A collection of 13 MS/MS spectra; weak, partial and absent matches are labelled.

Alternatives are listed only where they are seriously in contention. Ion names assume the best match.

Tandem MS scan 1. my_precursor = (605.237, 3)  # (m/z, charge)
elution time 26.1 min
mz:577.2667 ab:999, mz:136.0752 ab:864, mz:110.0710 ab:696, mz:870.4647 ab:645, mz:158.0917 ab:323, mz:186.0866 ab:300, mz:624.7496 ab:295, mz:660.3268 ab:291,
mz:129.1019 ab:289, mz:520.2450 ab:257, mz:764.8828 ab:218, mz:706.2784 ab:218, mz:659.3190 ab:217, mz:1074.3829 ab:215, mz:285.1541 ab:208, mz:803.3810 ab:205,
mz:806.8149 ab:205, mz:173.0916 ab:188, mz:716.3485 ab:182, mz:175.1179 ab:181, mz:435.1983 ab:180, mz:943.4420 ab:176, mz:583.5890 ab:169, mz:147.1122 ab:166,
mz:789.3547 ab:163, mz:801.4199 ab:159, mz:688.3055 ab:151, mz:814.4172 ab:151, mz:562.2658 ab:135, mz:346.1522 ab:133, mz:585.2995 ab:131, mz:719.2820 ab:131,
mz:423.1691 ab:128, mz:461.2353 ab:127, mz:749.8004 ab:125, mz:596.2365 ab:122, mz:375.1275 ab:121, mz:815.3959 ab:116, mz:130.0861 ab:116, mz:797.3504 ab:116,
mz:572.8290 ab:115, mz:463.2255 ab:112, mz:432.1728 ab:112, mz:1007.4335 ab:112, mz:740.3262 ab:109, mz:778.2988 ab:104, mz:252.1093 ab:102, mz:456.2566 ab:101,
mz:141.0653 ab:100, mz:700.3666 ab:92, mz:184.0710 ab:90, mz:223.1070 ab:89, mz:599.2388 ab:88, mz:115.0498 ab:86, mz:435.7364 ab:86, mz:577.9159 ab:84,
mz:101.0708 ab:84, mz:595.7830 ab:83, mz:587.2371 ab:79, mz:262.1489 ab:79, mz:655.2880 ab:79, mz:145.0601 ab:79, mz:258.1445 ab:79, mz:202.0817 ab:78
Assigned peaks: none
Peptide matches: no confident match

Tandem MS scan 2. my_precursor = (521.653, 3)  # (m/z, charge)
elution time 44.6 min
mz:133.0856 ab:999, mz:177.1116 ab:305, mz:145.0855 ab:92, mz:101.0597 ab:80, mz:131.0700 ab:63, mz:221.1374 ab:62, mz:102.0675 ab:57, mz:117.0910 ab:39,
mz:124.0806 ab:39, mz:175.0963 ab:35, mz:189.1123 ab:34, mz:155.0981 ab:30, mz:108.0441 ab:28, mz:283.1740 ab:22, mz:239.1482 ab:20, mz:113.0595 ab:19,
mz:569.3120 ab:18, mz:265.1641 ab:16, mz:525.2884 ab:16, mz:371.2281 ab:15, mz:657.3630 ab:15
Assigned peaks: none
Peptide matches: not identified

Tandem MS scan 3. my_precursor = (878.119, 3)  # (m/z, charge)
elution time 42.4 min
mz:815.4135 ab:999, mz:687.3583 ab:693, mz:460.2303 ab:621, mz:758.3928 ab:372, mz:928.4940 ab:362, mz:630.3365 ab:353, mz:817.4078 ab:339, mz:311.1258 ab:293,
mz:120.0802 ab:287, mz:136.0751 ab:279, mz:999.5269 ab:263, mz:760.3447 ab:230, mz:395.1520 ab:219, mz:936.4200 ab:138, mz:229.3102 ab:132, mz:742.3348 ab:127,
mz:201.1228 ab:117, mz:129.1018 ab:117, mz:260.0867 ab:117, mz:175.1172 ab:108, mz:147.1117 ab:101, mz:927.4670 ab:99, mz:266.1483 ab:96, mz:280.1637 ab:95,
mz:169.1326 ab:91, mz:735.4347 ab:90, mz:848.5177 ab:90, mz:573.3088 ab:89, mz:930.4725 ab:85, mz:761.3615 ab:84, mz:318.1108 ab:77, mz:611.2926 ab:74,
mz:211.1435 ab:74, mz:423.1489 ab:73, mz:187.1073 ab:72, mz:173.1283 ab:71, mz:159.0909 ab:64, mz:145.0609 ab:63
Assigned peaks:
175.1172 y1 +R
460.2303 y4 +PMG
573.3088 y5 +L
630.3365 y6 +G
687.3583 y7 +G
758.3928 y8 +A
815.4135 y9 +G
928.4940 y10 +L
999.5269 y11 +A
318.1108 b3 +AMD
760.3447 b7
742.3348 b7-H2O
145.0609 int(GS)
173.1283 int(IS-CO)
201.1228 int(IS)
211.1435 int(LP)
Peptide matches: {"AMDVETISTGSLSLDIALGAGGLPMGR": "probable"}
Intensity explained: 60%; From protein: Protein RecA (recA, P45383)

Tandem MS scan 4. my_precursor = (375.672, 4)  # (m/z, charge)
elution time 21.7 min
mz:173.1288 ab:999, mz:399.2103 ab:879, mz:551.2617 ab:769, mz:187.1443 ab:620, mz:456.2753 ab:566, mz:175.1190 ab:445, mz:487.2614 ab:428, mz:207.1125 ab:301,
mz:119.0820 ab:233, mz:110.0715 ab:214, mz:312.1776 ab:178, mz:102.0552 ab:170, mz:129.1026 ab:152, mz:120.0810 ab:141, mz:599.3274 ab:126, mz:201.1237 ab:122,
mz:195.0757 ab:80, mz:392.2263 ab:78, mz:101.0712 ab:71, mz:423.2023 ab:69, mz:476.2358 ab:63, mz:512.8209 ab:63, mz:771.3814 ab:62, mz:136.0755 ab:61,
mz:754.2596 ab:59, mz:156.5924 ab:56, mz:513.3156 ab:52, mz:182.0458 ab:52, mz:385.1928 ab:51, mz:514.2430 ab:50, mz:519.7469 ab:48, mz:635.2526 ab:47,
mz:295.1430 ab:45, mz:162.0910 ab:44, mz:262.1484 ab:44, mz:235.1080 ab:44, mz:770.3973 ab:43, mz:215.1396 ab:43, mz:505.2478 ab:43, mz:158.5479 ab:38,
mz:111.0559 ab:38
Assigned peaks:
175.1190 y1 +R
312.1776 y2 +H
156.5924 y2++
399.2103 y3 +S
599.3274 y5 +SL
770.3973 y7 +GN
101.0712 immonium Q
110.0715 immonium H
Peptide matches: {"TQDM(+15.99)THGNSLSHR": "probable"}
Intensity explained: 26%; From protein: Large ribosomal subunit protein uL3 (rplC, Q9KNY4)

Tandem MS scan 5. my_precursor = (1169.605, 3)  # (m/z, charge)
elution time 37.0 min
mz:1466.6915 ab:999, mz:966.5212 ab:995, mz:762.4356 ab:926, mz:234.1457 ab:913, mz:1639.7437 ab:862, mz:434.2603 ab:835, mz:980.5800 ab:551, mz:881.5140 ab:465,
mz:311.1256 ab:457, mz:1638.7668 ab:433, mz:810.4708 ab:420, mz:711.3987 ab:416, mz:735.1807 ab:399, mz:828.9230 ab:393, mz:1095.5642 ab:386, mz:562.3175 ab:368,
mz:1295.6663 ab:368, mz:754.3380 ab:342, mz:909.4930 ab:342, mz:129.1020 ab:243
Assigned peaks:
234.1457 y2 +SK
434.2603 y4 +SI
562.3175 y5 +Q
762.4356 y7 +SI
909.4930 y8 +F
966.5212 y9 +G
1095.5642 y10 +E
1466.6915 y14
1638.7668 y16 +TA
810.4708 b8
881.5140 b9 +A
980.5800 b10 +V
828.9230 b16++
129.1020 y1-H2O
Peptide matches: {"VPSDKLGIAVFTNQGEVITAGDAQEGFSIQSISK": "probable"}
Intensity explained: 74%; From protein: Glutaminase (glsA, Q9KUR1)

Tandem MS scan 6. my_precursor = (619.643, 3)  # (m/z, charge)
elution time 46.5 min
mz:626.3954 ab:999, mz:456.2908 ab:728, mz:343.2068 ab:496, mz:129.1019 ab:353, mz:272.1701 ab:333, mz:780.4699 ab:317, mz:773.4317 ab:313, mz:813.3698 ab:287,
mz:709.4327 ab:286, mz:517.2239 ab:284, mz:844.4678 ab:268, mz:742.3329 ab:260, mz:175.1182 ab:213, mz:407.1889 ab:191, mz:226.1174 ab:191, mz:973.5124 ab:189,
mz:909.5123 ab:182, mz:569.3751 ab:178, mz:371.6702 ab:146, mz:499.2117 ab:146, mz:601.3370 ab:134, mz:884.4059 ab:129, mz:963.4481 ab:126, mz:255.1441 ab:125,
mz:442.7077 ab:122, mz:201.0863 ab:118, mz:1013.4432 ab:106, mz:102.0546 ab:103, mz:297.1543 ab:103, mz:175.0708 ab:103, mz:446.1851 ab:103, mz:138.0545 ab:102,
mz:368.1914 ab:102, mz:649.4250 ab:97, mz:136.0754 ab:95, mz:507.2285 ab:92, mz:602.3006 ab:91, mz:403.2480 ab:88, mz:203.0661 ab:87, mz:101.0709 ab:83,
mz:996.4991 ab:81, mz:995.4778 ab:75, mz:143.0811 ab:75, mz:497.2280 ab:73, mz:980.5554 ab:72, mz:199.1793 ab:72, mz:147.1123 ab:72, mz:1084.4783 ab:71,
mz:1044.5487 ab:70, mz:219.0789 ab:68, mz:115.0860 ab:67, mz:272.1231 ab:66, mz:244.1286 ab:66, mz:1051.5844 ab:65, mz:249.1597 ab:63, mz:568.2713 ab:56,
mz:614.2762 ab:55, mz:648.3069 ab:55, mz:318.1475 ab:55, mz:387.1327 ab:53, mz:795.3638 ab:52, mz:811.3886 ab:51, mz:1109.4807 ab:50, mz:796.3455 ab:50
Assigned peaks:
175.1182 y1 +R
272.1701 y2 +P
343.2068 y3 +A
456.2908 y4 +I
569.3751 y5 +L
626.3954 y6 +G
773.4317 y7 +M(+15.99)
844.4678 y8 +A
973.5124 y9 +E
1044.5487 y10 +A
203.0661 b2 +DS
446.1851 b4 +DK
517.2239 b5 +A
614.2762 b6 +P
742.3329 b7 +Q
371.6702 b7++
813.3698 b8 +A
407.1889 b8++
884.4059 b9 +A
442.7077 b9++
1013.4432 b10 +E
507.2285 b10++
1084.4783 b11 +A
255.1441 y2-NH3
709.4327 y7-CH4SO
780.4699 y8-CH4SO
909.5123 y9-CH4SO
1051.5844 y11-CH4SO
499.2117 b5-H2O
795.3638 b8-H2O
796.3455 b8-NH3
175.0708 a2
115.0860 int(AA-CO)
143.0811 int(AA)
201.0863 int(AE)
219.0789 int(AM(+15.99))
226.1174 int(PQ)
244.1286 int(DK)
272.1231 int(AAE)
297.1543 int(APQ)
318.1475 int(M(+15.99)GL)
368.1914 int(APQA)
568.2713 int(PQAAEA)
101.0709 immonium Q
102.0546 immonium E
Peptide matches: {"DSDKAPQAAEAM(+15.99)GLIAPR": "secure"}
Intensity explained: 82%; From protein: Acetyl-coenzyme A carboxylase carboxyl transferase subunit alpha (accA, Q9KPW8)

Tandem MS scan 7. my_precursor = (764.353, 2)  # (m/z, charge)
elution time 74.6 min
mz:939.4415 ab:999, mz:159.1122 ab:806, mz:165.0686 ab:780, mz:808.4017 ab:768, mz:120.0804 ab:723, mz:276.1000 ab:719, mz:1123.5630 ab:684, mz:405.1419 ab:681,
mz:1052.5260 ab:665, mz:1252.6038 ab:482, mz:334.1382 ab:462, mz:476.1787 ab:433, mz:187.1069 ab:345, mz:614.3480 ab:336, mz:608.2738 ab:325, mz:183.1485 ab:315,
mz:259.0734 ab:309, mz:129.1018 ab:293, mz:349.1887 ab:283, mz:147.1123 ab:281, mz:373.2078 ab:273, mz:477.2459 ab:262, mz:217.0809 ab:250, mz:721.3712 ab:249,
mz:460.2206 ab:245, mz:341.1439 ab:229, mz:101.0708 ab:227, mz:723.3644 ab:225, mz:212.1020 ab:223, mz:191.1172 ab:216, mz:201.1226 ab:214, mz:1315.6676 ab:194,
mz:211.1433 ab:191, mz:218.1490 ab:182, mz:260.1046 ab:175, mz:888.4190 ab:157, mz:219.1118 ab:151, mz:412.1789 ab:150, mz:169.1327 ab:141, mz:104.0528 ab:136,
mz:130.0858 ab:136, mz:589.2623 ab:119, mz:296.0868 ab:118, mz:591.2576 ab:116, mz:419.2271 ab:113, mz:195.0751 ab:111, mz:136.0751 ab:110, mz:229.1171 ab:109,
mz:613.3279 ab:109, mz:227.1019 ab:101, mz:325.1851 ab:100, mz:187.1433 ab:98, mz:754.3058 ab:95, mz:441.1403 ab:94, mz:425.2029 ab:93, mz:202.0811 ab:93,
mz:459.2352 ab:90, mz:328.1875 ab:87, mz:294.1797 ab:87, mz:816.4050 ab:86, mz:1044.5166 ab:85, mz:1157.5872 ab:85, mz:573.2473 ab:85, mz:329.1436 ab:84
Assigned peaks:
147.1123 y1 +K
218.1490 y2 +A
349.1887 y3 +M
477.2459 y4 +Q
721.3712 y6 +LM
808.4017 y7 +S
939.4415 y8 +M
1052.5260 y9 +L
1123.5630 y10 +A
1252.6038 y11 +E
276.1000 b2 +M(+15.99)Q
405.1419 b3 +E
476.1787 b4 +A
589.2623 b5 +L
129.1018 y1-H2O
130.0858 y1-NH3
201.1226 y2-NH3
459.2352 y4-H2O
460.2206 y4-NH3
591.2576 y5-NH3
212.1020 b2-CH4SO
259.0734 b2-NH3
341.1439 b3-CH4SO
412.1789 b4-CH4SO
260.1046 int(MQ)
329.1436 int(QEA)
101.0708 immonium Q
104.0528 immonium M
Peptide matches: {"M(+15.99)QEALMSLMQMAK": "secure"}
Intensity explained: 55%; From protein: Acetyl-coenzyme A carboxylase carboxyl transferase subunit beta (accD, Q9KTA3)

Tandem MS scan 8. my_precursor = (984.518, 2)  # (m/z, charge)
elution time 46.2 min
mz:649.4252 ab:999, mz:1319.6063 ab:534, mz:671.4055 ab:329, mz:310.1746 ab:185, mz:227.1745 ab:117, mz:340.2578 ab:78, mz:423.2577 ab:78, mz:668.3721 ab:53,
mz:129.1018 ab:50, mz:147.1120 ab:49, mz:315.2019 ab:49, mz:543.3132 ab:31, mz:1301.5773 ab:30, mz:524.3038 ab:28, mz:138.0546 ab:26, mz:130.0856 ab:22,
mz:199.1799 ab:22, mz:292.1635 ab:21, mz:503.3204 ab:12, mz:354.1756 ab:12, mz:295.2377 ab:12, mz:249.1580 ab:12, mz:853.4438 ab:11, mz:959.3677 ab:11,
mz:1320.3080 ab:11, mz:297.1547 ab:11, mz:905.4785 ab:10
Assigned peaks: none
Peptide matches: unidentified

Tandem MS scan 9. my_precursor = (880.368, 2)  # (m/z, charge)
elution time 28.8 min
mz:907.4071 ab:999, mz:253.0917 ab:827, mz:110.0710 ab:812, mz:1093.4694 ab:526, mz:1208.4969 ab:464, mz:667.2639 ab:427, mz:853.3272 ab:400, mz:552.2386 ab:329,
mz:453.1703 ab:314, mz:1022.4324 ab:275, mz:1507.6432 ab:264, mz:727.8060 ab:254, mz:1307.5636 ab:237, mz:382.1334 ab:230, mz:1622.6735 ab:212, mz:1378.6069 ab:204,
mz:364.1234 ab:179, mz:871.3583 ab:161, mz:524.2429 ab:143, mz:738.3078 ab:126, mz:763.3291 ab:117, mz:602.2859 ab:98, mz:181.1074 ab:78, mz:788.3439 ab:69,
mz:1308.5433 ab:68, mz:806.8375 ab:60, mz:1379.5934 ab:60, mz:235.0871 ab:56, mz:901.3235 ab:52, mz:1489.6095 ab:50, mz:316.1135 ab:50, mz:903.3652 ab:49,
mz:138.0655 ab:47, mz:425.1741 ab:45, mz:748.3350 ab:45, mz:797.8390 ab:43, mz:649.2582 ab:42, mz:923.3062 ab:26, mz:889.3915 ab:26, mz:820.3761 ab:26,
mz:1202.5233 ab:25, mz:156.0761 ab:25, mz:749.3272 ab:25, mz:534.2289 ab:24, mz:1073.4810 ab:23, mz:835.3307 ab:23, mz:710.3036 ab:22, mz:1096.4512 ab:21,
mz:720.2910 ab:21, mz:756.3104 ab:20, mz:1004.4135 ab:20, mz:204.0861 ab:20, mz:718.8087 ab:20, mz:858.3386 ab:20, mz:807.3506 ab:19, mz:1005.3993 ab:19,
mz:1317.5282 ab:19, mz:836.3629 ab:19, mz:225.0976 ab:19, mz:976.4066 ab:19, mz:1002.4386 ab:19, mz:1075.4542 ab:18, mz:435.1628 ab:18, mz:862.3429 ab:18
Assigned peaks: none
Peptide matches: no reliable match

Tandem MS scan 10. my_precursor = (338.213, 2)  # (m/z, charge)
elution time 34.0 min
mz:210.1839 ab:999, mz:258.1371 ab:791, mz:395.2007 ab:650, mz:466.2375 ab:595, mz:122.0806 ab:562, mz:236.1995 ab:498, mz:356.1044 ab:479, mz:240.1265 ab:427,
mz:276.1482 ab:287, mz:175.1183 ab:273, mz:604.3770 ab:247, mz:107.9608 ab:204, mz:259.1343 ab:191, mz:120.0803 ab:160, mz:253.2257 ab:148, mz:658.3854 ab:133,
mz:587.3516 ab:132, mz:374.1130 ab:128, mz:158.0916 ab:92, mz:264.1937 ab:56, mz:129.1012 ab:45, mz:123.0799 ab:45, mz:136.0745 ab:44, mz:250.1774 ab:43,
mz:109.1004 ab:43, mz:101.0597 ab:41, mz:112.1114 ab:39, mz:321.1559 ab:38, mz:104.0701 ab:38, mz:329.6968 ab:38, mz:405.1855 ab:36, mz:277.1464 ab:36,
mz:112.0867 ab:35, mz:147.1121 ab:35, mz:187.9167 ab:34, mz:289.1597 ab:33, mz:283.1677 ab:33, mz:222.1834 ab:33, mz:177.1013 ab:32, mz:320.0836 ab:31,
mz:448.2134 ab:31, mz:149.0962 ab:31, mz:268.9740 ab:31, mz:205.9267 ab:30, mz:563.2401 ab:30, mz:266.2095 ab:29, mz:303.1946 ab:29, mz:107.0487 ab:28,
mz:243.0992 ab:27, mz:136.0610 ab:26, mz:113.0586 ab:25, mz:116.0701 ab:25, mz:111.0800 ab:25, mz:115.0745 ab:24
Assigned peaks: none
Peptide matches: no confident match

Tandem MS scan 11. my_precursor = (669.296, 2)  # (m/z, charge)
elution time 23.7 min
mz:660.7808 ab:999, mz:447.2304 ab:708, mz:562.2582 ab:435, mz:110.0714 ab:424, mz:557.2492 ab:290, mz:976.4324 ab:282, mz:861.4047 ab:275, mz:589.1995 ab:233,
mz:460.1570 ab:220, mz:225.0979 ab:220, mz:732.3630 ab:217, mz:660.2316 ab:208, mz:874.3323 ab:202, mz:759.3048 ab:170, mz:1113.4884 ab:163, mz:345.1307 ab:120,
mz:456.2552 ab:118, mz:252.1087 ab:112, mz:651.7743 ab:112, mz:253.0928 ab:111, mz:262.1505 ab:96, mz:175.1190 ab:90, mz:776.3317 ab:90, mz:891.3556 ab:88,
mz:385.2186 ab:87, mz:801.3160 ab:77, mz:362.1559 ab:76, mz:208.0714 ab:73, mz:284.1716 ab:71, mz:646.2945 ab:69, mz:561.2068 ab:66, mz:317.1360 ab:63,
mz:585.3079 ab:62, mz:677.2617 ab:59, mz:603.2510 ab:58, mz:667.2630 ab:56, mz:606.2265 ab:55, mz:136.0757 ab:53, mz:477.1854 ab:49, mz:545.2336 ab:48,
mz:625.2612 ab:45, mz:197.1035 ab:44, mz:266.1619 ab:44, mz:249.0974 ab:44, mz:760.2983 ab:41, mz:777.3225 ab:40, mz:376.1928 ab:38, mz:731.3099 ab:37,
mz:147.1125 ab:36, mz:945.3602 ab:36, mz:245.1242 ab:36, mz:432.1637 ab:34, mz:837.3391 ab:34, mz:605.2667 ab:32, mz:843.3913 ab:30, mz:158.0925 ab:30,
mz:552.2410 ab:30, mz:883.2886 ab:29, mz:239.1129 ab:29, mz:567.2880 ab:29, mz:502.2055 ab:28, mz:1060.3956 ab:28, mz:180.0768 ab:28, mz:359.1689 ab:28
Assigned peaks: none
Peptide matches: not identified

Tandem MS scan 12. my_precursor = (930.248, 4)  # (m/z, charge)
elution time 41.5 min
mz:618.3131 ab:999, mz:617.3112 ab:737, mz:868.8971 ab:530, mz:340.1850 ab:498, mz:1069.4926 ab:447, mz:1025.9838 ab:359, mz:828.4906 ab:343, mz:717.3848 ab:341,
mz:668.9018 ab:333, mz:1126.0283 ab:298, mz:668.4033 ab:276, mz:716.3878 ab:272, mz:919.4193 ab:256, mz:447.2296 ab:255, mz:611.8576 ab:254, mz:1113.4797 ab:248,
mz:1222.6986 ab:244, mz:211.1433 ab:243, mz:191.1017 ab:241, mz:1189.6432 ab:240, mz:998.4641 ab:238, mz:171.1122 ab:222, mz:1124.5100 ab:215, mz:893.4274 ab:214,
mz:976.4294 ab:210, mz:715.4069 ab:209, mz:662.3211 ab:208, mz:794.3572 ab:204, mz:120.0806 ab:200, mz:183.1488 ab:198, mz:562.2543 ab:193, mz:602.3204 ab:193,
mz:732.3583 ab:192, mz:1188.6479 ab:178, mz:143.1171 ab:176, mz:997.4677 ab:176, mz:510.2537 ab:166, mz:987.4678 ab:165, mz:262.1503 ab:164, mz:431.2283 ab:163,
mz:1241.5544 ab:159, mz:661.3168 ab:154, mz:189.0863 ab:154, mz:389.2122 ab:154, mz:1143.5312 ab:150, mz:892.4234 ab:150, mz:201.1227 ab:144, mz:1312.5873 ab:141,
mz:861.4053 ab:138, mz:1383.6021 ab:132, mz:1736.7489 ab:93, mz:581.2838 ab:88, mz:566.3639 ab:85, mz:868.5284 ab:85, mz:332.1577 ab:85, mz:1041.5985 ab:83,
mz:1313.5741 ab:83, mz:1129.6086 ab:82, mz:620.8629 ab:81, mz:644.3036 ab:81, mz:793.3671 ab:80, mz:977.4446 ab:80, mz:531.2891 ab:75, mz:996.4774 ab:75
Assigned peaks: none
Peptide matches: no confident match

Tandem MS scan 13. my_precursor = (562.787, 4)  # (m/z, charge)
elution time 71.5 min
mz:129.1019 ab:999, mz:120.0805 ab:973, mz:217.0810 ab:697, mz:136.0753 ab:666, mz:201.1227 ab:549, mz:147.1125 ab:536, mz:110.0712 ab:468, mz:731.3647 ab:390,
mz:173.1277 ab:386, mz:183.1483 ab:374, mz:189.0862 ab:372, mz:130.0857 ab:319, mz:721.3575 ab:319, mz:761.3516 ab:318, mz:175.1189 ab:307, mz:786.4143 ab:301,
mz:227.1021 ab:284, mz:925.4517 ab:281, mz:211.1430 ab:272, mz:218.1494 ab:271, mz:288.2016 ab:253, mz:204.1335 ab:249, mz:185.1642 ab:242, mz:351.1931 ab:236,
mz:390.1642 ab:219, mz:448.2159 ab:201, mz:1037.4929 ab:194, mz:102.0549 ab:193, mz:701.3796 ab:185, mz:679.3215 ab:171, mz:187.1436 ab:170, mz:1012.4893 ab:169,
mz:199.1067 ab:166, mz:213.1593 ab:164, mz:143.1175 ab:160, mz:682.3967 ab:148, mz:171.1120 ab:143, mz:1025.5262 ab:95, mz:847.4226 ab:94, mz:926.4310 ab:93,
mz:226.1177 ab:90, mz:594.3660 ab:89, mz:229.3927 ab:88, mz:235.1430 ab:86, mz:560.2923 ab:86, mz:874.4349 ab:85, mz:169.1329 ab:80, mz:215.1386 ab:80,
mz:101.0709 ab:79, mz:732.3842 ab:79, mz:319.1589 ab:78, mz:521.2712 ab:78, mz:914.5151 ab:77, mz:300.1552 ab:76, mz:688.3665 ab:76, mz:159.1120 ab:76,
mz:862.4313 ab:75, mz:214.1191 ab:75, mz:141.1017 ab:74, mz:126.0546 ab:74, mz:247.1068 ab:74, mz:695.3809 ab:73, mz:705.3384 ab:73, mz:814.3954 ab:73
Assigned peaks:
147.1125 y1 +K
218.1494 y2 +A
701.3796 y6
351.1931 y6++
560.2923 y9++ +FRD
731.3647 y13++
171.1120 b2 +IG
129.1019 y1-H2O
130.0857 y1-NH3
201.1227 y2-NH3
925.4517 y16-NH3++
814.3954 b15-NH3++
143.1175 a2
390.1642 int(PEY)
102.0549 immonium E
120.0805 immonium F
136.0753 immonium Y
Peptide matches: {"IGNPEYIGGIDFRDPKEEAK": "probable"}
Intensity explained: 43%; From protein: 5'-nucleotidase (nutA, Q9KQ30)

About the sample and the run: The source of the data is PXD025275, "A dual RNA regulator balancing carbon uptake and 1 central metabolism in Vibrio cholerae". Source organism: Vibrio cholerae O1 biovar El Tor str. N16961. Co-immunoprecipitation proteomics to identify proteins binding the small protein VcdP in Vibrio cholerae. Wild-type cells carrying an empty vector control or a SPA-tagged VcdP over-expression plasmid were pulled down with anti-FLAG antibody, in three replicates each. Sample conditions: material: cell lysate immunoprecipitate; genotype: wild type with SPA-tagged vcdP over-expression plasmid; treatment: anti-FLAG pull-down; medium: LB; time: mid-log phase. The sample was digested using trypsin. Instrument: Q Exactive Plus; fragmentation: HCD.